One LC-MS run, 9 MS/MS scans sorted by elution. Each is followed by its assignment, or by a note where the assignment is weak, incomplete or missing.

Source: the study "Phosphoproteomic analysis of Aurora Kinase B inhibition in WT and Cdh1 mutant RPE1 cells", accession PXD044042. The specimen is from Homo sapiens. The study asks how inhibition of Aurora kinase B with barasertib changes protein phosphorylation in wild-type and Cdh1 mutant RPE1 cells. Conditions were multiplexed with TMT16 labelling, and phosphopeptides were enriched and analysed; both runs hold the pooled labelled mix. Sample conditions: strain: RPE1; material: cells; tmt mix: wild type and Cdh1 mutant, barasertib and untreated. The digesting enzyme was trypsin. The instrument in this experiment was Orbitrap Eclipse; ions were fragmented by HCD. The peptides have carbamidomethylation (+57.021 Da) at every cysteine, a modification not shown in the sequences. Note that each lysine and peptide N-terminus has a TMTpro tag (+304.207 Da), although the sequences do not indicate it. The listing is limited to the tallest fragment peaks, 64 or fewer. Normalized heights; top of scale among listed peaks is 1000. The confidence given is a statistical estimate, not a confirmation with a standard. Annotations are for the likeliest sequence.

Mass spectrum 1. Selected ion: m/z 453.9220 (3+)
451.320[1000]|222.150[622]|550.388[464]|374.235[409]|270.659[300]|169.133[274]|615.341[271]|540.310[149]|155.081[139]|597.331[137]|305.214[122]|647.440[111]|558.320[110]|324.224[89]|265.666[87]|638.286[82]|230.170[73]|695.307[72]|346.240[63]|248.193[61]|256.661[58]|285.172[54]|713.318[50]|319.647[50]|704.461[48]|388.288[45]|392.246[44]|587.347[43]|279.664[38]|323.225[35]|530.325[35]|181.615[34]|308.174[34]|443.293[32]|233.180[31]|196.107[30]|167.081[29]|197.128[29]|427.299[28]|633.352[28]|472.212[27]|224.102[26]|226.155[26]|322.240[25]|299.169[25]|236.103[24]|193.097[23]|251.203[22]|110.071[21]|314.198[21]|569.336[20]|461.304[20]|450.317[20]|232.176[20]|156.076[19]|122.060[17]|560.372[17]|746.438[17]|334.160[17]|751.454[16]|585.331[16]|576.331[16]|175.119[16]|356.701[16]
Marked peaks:
y1 +K	451.32
y2 +V	550.39
y3 +P	647.44
y3^2	324.22
y4 +G	704.46
b1 +S(+79.97)	472.21
b4 +PSG	713.32
b3-H3PO4	558.32
b3-H2O	638.29
b4-H3PO4	615.34
b4-H2O	695.31
tag ion	305.21
Interpretation: S(+79.97)PSGPVK
Match confidence: 0.99

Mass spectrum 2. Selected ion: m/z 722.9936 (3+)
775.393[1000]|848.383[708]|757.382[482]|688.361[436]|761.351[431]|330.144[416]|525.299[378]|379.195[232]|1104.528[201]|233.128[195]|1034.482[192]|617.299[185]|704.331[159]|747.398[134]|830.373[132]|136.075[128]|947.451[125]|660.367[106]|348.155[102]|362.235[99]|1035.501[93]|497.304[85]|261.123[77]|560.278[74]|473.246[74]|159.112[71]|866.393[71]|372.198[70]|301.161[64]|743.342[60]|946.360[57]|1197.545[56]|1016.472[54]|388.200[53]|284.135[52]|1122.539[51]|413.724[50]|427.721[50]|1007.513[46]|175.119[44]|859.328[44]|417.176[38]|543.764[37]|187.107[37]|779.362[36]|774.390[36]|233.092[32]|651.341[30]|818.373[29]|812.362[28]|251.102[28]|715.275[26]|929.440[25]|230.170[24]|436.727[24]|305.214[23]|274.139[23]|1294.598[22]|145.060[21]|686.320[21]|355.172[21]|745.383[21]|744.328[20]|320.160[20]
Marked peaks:
y1 +R	175.12
y7	715.28
y9 +GS	859.33
y10 +S	946.36
b1 +G	362.24
b2 +Y	525.30
b3 +Y	688.36
b4 +S	775.39
b6 +PY	1035.50
b7 +S	1122.54
y3-H3PO4	301.16
y4-H3PO4	372.20
y5-H3PO4	473.25
y6-H3PO4	560.28
y7-H3PO4	617.30
y8-H3PO4	704.33
y9-H3PO4	761.35
y10-H3PO4	848.38
y11-H3PO4	947.45
y12-H3PO4	1034.48
y13-H3PO4	1197.55
y14-H3PO4	1294.60
b4-H2O	757.38
b7-H2O	1104.53
a2	497.30
a3	660.37
a4	747.40
a6	1007.51
int. SG	145.06
int. SV-CO	159.11
int. SV	187.11
int. YS-H2O	233.09
int. PY-CO	233.13
int. YS	251.10
int. PY	261.12
int. SVS	274.14
int. YSP-H2O	330.14
int. YSP	348.16
imm(Y)	136.08
tag ion	305.21
Interpretation: GYYSPYSVSGSGSTAGS(+79.97)R
Match confidence: 0.98

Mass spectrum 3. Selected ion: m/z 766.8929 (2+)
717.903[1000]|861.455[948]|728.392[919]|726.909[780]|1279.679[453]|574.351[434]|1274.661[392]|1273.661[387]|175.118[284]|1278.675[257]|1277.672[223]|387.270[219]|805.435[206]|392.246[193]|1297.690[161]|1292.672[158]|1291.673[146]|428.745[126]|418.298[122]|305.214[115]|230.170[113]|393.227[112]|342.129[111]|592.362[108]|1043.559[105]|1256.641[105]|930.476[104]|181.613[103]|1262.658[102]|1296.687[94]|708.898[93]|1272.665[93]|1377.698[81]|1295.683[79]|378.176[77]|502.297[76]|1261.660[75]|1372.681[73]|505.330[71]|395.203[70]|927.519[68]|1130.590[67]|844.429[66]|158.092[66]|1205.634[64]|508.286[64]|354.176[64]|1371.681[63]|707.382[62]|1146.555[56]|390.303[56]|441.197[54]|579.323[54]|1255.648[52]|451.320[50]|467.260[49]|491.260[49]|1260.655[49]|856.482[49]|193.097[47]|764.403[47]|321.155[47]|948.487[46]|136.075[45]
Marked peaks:
y1 +R	175.12
y3 +GY	395.20
y4 +L	508.29
y5 +A	579.32
y7 +GA	707.38
y8 +G	764.40
y9 +P	861.46
b1 +S	392.25
b2 +L	505.33
y1-NH3	158.09
y2-NH3	321.16
y3-NH3	378.18
y4-NH3	491.26
y9-NH3	844.43
y10-H3PO4	930.48
y11-H3PO4	1043.56
b3-H3PO4	574.35
b7-H3PO4	856.48
b8-H3PO4	927.52
precursor-H3PO4^2	717.90
int. PGGAA	354.18
int. PGGAAL	467.26
imm(Y)	136.08
tag ion	305.21
Interpretation: SLS(+79.97)PGGAALGYR
Match confidence: 0.99

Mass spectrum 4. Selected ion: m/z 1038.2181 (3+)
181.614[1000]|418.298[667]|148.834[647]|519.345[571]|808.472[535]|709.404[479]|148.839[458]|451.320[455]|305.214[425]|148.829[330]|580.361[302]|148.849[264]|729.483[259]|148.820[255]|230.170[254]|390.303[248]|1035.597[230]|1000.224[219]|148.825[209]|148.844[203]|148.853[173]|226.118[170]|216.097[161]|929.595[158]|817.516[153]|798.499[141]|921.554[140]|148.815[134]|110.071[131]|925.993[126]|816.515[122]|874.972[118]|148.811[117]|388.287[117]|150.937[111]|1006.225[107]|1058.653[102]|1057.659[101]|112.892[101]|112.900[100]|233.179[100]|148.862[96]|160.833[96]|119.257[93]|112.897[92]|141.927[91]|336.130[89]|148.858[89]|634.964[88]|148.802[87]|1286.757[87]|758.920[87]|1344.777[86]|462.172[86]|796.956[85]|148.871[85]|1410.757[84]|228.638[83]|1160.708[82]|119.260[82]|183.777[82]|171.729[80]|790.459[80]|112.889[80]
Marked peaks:
y1 +K	451.32
y2 +E	580.36
y3 +E	709.40
y4 +V	808.47
y5 +I	921.55
y6 +N	1035.60
b1 +I	418.30
b2 +T	519.35
b4 +PL	729.48
b5 +S	816.52
b6 +L	929.60
b7 +Q	1057.66
b9 +TQ	1286.76
y4-H2O	790.46
b5-H2O	798.50
a1	390.30
imm(H)	110.07
tag ion	305.21
b7 M+1	1058.65
Interpretation: ITPLSLQTQGSS(+79.97)HETLNIVEEK
Match confidence: 0.35
Could also be: ITPLSLQTQGSSHET(+79.97)LNIVEEK 0.30; ITPLSLQTQGS(+79.97)SHETLNIVEEK 0.25; ITPLSLQT(+79.97)QGSSHETLNIVEEK 0.05

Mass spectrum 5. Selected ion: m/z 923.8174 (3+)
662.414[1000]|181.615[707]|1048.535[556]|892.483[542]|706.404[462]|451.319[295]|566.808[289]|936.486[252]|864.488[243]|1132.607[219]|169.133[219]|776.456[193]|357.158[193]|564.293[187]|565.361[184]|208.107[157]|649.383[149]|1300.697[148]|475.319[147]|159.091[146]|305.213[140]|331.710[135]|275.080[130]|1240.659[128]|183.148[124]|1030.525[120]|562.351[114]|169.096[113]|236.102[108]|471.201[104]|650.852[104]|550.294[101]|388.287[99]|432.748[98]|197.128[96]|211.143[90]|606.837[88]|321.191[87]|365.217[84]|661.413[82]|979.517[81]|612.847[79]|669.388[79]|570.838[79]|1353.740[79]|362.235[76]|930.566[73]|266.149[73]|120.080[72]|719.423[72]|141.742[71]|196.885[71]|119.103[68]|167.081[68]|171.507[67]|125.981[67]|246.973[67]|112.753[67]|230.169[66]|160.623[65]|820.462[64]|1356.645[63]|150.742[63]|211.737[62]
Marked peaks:
y1 +K	451.32
y2 +N	565.36
y3 +P	662.41
y3^2	331.71
y4 +N	776.46
y5 +C	936.49
y7 +PV	1132.61
y7^2	566.81
y9 +PA	1300.70
y9^2	650.85
b1 +G	362.24
b2 +L	475.32
b3 +S	562.35
b4 +S	649.38
b5 +G	706.40
b6 +W	892.48
b7 +S	979.52
b10 +S(+79.97)PL	1356.65
b8-H3PO4	1048.54
a6	864.49
int. PA	169.10
int. PV-CO	169.13
int. PL-CO	183.15
int. PV	197.13
int. PL	211.14
int. PAP	266.15
int. CN	275.08
int. PVC	357.16
int. PAPV	365.22
int. PVCN	471.20
imm(W)	159.09
tag ion	305.21
Interpretation: GLSSGWSS(+79.97)PLLPAPVCNPNK
Match confidence: 0.98

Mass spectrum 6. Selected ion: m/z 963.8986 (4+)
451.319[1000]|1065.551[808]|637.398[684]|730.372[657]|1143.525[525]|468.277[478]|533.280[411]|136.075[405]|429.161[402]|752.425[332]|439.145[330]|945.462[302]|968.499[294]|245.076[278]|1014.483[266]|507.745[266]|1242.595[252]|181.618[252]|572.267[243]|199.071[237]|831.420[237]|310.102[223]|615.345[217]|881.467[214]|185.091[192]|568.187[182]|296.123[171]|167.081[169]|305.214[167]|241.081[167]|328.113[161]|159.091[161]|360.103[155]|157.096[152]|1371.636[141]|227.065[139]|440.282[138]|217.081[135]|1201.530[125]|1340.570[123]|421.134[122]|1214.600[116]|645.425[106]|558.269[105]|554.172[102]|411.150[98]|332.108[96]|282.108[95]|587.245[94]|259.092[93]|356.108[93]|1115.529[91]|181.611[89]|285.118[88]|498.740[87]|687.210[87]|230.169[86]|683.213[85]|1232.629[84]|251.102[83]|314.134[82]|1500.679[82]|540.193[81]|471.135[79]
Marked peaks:
y1 +K	451.32
y2 +W	637.40
y3 +D	752.43
y4 +E	881.47
y5 +S	968.50
y6 +P	1065.55
y6^2	533.28
b1 +Y	468.28
b2 +F	615.35
b3 +D	730.37
b4 +T	831.42
b5 +N	945.46
b8 +S(+79.97)EV	1340.57
b6-H3PO4	1014.48
b7-H3PO4	1143.53
b8-H3PO4	1242.60
b9-H3PO4	1371.64
b10-H3PO4	1500.68
a1	440.28
int. PS-CO	157.10
int. PS-H2O	167.08
int. PS	185.09
int. DT-H2O	199.07
int. DT	217.08
int. ED-H2O	227.07
int. EE-H2O	241.08
int. ED	245.08
int. EE	259.09
int. PSE-H2O	296.12
int. PSE	314.13
int. SED	332.11
int. DED	360.10
int. PSED	429.16
imm(Y)	136.08
imm(W)	159.09
tag ion	305.21
Interpretation: YFDTNS(+79.97)EVEEES(+79.97)EEDEDYIPSEDWK
Match confidence: 0.85
Could also be: YFDTNS(+79.97)EVEEESEEDEDY(+79.97)IPSEDWK 0.15

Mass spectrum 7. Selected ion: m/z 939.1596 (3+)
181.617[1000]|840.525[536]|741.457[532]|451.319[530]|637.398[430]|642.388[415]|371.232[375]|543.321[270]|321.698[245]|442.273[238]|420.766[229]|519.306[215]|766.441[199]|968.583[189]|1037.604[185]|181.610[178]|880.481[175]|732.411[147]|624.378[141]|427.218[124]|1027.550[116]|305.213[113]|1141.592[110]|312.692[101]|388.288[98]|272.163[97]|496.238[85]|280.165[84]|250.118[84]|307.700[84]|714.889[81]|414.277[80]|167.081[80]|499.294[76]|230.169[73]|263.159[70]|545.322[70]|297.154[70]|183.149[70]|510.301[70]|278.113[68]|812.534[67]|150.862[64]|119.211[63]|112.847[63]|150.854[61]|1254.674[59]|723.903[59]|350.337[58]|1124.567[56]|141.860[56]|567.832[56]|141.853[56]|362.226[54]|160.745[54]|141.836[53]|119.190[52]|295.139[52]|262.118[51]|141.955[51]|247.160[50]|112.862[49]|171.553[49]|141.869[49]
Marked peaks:
y1 +K	451.32
y2 +W	637.40
y3 +E	766.44
y4 +N	880.48
y5 +F	1027.55
y6 +N	1141.59
y7 +L	1254.67
b1 +H	442.27
b2 +T	543.32
b2^2	272.16
b3 +V	642.39
b3^2	321.70
b4 +V	741.46
b4^2	371.23
b5 +V	840.53
b5^2	420.77
b6 +Q	968.58
y6-NH3	1124.57
b2-H2O^2	263.16
b3-H2O	624.38
b3-H2O^2	312.69
b4-H2O^2	362.23
b7-H3PO4	1037.60
b7-H3PO4^2	519.31
b8-H3PO4^2	567.83
b11-H3PO4^2	732.41
a1	414.28
a5	812.53
int. NF	262.12
int. PLTD	427.22
tag ion	305.21
Interpretation: HTVVVQS(+79.97)PLTDLNFNEWK
Match confidence: 0.99

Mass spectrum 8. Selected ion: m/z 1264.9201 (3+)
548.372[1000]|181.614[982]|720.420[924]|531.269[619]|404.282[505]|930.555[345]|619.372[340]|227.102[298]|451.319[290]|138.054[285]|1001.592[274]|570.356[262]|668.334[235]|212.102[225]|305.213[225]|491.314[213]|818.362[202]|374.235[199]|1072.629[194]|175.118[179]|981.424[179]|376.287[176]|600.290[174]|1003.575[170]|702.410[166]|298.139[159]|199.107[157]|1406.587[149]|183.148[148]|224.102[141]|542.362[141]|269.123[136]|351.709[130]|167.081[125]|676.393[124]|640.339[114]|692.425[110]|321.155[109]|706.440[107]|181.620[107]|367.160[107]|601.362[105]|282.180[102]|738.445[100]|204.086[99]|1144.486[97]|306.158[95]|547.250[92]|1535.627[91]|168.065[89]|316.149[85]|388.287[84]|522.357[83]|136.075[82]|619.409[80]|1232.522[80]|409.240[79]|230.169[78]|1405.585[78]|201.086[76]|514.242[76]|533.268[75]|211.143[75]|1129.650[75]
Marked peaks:
y1 +R	175.12
y2 +M	306.16
y5 +PGA	531.27
b1 +V	404.28
b2 +S	491.31
b3 +Q	619.37
b4 +T	720.42
b6 +PI	930.56
b7 +A	1001.59
b8 +A	1072.63
b9 +G	1129.65
y5-NH3	514.24
y6-H3PO4	600.29
y8-H3PO4	818.36
y9-H3PO4	981.42
y10-H3PO4	1144.49
y13-H3PO4	1405.59
b3-H2O	601.36
b4-H2O	702.41
a1	376.29
a4	692.43
int. PI-CO	183.15
int. TP	199.11
int. PI	211.14
int. PN	212.10
int. GPN	269.12
int. PIA	282.18
int. LSD-H2O	298.14
int. LSD	316.15
imm(Y)	136.08
tag ion	305.21
Interpretation: VSQTPIAAGTGPNFSLSDLESSSYYSMS(+79.97)PGAMR
Match confidence: 0.98

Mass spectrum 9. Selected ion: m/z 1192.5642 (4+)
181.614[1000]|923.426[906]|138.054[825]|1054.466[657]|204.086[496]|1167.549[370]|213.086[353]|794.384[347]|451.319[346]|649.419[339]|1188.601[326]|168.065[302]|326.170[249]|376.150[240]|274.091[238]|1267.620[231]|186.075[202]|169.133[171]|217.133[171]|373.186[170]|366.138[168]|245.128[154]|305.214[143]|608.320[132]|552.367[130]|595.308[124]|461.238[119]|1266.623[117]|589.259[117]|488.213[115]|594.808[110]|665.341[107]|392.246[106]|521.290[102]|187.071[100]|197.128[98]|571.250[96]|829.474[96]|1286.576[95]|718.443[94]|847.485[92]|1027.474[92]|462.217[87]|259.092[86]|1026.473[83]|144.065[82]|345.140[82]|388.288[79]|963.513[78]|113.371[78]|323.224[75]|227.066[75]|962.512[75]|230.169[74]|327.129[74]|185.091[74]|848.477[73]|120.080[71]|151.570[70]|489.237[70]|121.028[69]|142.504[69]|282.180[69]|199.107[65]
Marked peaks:
y1 +K	451.32
y2 +T	552.37
y3 +P	649.42
y8	1286.58
b1 +S	392.25
b2 +E	521.29
b3 +S	608.32
b4 +G	665.34
b5 +E	794.38
b6 +E	923.43
b7 +M	1054.47
b8 +L	1167.55
b9 +V	1266.62
y4-H3PO4	718.44
y5-H3PO4	847.49
y6-H3PO4	962.51
y8-H3PO4	1188.60
y8-H3PO4^2	594.81
a7	1026.47
int. PVE	326.17
int. QDT-H2O	327.13
int. QDT	345.14
int. PFQ	373.19
int. PDY	376.15
int. PFQD	488.21
int. LPDY	489.24
int. PFQDT	589.26
imm(F)	120.08
tag ion	305.21
y8-H3PO4^2 M+1	595.31
y6-H3PO4 M+1	963.51
a7 M+1	1027.47
Interpretation: SESGEEMLVPFQDTPVEVEQNTELPDYLPEDES(+79.97)PTK
Match confidence: 0.90